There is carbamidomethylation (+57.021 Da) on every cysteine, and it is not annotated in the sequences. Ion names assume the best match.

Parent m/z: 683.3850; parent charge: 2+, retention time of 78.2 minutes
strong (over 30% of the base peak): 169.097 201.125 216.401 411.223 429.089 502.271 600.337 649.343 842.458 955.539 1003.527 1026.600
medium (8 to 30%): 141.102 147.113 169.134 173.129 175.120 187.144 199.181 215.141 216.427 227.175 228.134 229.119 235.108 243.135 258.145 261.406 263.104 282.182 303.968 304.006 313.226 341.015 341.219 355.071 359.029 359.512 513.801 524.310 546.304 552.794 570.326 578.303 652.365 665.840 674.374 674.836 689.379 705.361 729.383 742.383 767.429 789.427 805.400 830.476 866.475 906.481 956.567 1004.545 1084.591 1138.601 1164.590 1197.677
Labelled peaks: [(147.11, "y1+ +K"), (600.34, "y5+"), (729.38, "y6+ +E"), (842.46, "y7+ +L"), (955.54, "y8+ +L"), (1084.59, "y9+ +E"), (1197.68, "y10+ +L"), (169.10, "b2+ +PA"), (282.18, "b3+ +L"), (411.22, "b4+ +E"), (524.31, "b5+ +L"), (258.15, "y2-NH3+"), (141.10, "a2+"), (674.37, "parent-H2O++")]
Best hit: PALELLEPIDQK
Reliability: 0.99
Modified residues: none
Monoisotopic mass: 1364.7551 Da
Error: +0.2 ppm
Explained intensity: 26%
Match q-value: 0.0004
Source protein: Rab GDP dissociation inhibitor alpha (GDI1, P21856)
Neutral mass: 1364.755 Da
Cleavage: one end was not made by the enzyme
Order not fixed by the main ion series: P1-A2, P8-Q11

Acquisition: The specimen is from Bos taurus. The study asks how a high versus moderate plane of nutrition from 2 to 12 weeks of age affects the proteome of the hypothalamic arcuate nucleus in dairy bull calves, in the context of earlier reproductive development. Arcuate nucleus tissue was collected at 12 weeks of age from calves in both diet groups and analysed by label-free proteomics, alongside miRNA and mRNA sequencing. Experimental condition: material: hypothalamic arcuate nucleus. Proteolysis: trypsin. MS instrument: Q Exactive HF | fragmentation: HCD.